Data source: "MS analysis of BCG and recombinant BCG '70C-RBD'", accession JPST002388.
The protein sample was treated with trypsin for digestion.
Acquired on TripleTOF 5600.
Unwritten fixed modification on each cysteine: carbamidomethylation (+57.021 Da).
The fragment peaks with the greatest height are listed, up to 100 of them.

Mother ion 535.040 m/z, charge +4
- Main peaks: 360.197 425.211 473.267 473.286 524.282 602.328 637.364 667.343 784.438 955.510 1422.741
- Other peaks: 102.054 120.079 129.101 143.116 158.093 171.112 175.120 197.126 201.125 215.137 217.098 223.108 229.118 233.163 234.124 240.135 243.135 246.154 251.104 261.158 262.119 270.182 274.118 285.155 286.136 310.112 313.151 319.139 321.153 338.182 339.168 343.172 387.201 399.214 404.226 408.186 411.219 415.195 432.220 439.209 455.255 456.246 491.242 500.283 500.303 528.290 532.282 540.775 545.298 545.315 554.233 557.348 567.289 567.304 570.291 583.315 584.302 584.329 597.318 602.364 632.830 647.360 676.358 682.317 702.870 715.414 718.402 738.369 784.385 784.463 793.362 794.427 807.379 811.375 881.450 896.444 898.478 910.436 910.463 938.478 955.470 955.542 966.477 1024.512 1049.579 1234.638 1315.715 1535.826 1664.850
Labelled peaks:
102.054  immonium E
120.079  immonium F
143.116  a2
158.093  y1-NH3
171.112  b2
175.120  y1
246.154  y2
270.182  b3
343.172  y3-NH3
360.197  y3
439.209  internal PFGH
456.246  y13+++
473.286  y4
540.775  b10++
597.318  b11++
602.328  y5
632.830  b12++
667.343  b13-H2O++
676.358  b13++
702.870  b14-H2O++
715.414  y6
1422.741  b14
1535.826  b15
1664.850  b16
Peptide call: VAVEKPFGHDLASALELNAR (confidence 99%)
Chemical formula: C95H153N27O29; Matched intensity: 32%; Backbone bonds with an ion: 13 of 19; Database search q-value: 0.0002; Observed mass: 2136.131 Da; Residues whose order the peaks leave open: V1-A2, E4-F7, G8-D10